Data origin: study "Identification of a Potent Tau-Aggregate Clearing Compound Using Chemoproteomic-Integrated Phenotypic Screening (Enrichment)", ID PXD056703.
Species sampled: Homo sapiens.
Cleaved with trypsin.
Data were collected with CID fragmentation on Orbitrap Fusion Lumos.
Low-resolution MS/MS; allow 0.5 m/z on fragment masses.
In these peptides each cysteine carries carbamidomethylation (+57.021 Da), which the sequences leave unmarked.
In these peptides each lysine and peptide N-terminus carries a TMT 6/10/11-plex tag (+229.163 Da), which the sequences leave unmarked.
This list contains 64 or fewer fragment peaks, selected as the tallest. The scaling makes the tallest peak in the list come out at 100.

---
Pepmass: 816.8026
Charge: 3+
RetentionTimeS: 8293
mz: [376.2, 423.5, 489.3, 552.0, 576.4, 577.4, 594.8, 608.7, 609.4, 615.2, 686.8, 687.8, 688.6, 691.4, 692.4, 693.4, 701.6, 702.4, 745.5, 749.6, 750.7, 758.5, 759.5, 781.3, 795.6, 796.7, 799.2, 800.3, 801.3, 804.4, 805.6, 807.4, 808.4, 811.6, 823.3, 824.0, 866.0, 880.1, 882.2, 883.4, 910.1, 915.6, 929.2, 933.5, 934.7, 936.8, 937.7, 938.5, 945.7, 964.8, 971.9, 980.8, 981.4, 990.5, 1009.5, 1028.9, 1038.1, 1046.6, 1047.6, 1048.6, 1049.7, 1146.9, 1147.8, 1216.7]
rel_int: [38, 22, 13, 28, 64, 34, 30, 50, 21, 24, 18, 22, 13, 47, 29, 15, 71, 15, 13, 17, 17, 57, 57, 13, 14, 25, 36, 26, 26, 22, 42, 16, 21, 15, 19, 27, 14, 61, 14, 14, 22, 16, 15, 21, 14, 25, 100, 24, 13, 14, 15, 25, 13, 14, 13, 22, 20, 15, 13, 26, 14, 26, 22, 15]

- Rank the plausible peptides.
  EKEISGLWNELDSLK, 99%

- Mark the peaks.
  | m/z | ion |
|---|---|
| 376.2 | y1 |
| 423.5 | b3(2+) |
| 489.3 | y2 |
| 552.0 | b6(2+) |
| 576.4 | y3 |
| 608.7 | b7(2+) |
| 691.4 | y4 |
| 701.6 | b8(2+) |
| 702.4 | y10(2+) |
| 749.6 | b9-H2O(2+) |
| 758.5 | b9(2+) |
| 804.4 | y5 |
| 823.3 | b10(2+) |
| 915.6 | y6-H2O |
| 933.5 | y6 |
| 934.7 | y6 isotope |
| 980.8 | b13(2+) |